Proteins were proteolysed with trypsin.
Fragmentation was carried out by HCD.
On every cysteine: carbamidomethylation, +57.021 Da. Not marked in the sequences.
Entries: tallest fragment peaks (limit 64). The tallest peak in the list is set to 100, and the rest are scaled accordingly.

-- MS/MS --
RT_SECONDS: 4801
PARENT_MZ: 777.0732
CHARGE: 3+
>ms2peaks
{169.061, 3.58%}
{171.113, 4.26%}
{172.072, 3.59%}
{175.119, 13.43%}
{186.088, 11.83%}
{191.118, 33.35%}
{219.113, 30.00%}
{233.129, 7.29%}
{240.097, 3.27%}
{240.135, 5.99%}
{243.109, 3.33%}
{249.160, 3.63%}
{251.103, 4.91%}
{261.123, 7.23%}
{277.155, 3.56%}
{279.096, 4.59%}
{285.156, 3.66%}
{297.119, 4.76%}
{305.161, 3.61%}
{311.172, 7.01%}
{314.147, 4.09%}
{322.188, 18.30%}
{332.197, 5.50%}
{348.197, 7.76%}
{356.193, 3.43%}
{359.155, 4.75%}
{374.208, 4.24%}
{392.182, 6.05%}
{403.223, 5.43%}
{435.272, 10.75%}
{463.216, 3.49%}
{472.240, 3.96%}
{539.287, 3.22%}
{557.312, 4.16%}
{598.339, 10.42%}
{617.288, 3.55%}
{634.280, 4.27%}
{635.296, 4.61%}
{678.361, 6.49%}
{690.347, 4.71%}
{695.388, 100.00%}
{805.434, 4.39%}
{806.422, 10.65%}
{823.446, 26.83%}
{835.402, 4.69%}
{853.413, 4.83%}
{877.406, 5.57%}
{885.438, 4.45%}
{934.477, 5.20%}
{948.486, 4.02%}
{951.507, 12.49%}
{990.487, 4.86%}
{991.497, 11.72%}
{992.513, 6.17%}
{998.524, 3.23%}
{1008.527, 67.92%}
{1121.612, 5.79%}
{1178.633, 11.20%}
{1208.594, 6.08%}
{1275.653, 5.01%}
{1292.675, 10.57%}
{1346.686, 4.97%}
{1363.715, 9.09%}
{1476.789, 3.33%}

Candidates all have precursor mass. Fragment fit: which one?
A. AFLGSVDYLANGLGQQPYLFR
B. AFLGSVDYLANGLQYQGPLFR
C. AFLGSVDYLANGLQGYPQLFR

Select A (AFLGSVDYLANGLGQQPYLFR).

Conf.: 0.99
Fragment annotation: LG internal at 171.113 | NG internal at 172.072 | y1 at 175.119 | AN internal at 186.088 | a2 at 191.118 | b2 at 219.113 | PY-CO internal at 233.129 | ANG internal at 243.109 | YL-CO internal at 249.160 | DY-CO internal at 251.103 | PY internal at 261.123 | YL internal at 277.155 | DY internal at 279.096 | NGL internal at 285.156 | y2-NH3 at 305.161 | GQQ internal at 314.147 | y2 at 322.188 | b3 at 332.197 | y5 2+ at 348.197 | LANG internal at 356.193 | GSVD internal at 359.155 | PYL internal at 374.208 | DYL internal at 392.182 | y3 at 435.272 | DYLA internal at 463.216 | b6-H2O at 557.312 | y4 at 598.339 | y5-NH3 at 678.361 | b7 at 690.347 | y5 at 695.388 | y6-NH3 at 806.422 | y6 at 823.446 | b8-H2O at 835.402 | b8 at 853.413 | y7-NH3 at 934.477 | b9-H2O at 948.486 | y7 at 951.507 | y8-NH3 at 991.497 | y8 at 1008.527 | y9 at 1121.612 | y10 at 1178.633 | b12 at 1208.594 | y11-NH3 at 1275.653 | y11 at 1292.675 | y12-NH3 at 1346.686 | y12 at 1363.715 | y13 at 1476.789